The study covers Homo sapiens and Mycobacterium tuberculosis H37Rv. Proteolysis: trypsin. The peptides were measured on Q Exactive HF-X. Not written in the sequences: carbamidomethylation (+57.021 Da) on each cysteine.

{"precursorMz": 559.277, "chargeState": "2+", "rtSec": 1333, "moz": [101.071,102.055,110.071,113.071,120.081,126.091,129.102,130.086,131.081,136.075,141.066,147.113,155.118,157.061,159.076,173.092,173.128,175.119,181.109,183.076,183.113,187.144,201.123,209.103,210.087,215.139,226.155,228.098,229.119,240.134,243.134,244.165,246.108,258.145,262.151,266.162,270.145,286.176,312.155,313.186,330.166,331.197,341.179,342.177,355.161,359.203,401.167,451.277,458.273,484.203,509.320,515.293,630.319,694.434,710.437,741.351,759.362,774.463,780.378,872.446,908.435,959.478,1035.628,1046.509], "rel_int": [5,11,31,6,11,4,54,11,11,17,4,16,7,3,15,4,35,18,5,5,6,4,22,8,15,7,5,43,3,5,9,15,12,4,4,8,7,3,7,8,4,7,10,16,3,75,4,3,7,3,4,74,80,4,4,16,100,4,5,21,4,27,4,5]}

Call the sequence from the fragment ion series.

The 2+ precursor ion, m/z 559.277, has neutral mass 1116.539 Da.

We read the y series from the C-terminus, starting from water plus a proton (19.018):
y1 175.119: +156.101 = R
y2 262.151: +87.032 = S
y3 359.203: +97.052 = P
y4 458.273: +99.070 = V
y5 515.293: +57.020 = G
y6 630.319: +115.026 = tentatively D
y8 872.446: +242.127 = a gap, perhaps E + L/I, or K + N
y9 959.478: +87.032 = S
y10 1046.509: +87.031 = S
Difference between MH+ and the last y ion: 71.04 = A

b ladder, starting at 1.007 for a proton, read from the N-terminus:
b2 159.076: +158.069 = a gap, perhaps A + S, or G + T
b3 246.108: +87.032 = S

Reading, N- to C-terminus: ASS<gap 242.127><gap 115.026>GVPSR (unresolved stretches are given as masses).

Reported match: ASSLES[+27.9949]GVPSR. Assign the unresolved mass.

242.127: LE, 242.127 by calculation
115.026: S[+27.9949], 115.027 by calculation
Total: 1116.541 Da calculated, 1116.539 Da from the precursor.

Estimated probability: 0.90
Ions assigned: y1+ at 175.119, y2+ at 262.151, y3+ at 359.203, y4+ at 458.273, y5+ at 515.293, y6+ at 630.319, y8+ at 872.446, y9+ at 959.478, y10+ at 1046.509, b2+ at 159.076, b3+ at 246.108, y3-NH3+ at 342.177, b2-H2O+ at 141.066, b3-H2O+ at 228.098, b4-H2O+ at 341.179, a2+ at 131.081, int(SL-CO) at 173.128, int(SL-H2O) at 183.113, int(SL) at 201.123, int(LE-CO) at 215.139, int(LE) at 243.134, int(SLE-H2O) at 312.155, int(SLE) at 330.166, int(ES[+27.9949]GV) at 401.167, Imm-E at 102.055